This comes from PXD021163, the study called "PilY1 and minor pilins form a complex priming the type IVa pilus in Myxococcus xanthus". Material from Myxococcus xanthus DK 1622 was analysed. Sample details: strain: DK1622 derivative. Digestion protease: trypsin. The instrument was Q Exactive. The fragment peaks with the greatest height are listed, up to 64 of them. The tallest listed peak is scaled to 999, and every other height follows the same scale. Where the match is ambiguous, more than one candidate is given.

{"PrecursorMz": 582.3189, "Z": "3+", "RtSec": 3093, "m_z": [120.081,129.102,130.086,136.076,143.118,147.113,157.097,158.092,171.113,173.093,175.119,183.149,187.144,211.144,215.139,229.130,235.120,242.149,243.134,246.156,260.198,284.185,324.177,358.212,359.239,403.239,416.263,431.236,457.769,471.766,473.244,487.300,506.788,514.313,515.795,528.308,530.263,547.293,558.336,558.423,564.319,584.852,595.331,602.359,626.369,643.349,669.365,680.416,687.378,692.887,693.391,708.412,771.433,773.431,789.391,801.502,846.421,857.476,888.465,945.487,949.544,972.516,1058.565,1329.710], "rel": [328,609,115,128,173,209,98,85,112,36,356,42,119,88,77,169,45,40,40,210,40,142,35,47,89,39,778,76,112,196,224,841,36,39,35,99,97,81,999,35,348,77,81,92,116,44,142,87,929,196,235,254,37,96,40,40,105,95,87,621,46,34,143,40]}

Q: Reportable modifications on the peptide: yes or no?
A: Nope.

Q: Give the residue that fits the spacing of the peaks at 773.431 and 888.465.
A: The interval measures 115.034 and matches aspartate (D), residue mass 115.027.

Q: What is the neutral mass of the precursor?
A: In daltons, 1743.935, from (m/z − 1.00728) × 3.

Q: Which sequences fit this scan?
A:
1. VGMKPLFDGLEAAGIAR 99%

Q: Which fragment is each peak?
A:
| m/z | ion |
|---|---|
| 120.081 | imm F |
| 129.102 | a2 |
| 143.118 | internal GL-28 |
| 157.097 | b2 |
| 158.092 | y1-17 |
| 171.113 | internal GL |
| 175.119 | y1 |
| 183.149 | internal PL-28 |
| 211.144 | internal PL |
| 215.139 | internal LE-28 |
| 229.130 | y2-17 |
| 242.149 | internal AGI |
| 243.134 | internal LE |
| 246.156 | y2 |
| 358.212 | internal PLF |
| 359.239 | y3 |
| 416.263 | y4 |
| 473.244 | b9^2+ |
| 487.300 | y5 |
| 530.263 | internal PLFDG |
| 558.336 | y6 |
| 626.369 | b6 |
| 643.349 | internal PLFDGL |
| 669.365 | y7-18 |
| 687.378 | y7 |
| 773.431 | b7 |
| 857.476 | y9 |
| 888.465 | b8 |
| 945.487 | b9 |
| 972.516 | y10 |
| 1058.565 | b10 |

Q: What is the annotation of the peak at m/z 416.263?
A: mz=416.263; ion=y4; description=the last 4 residues (GIAR), charge 1+

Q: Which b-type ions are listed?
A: b2, b6, b7, b8, b9 and b10.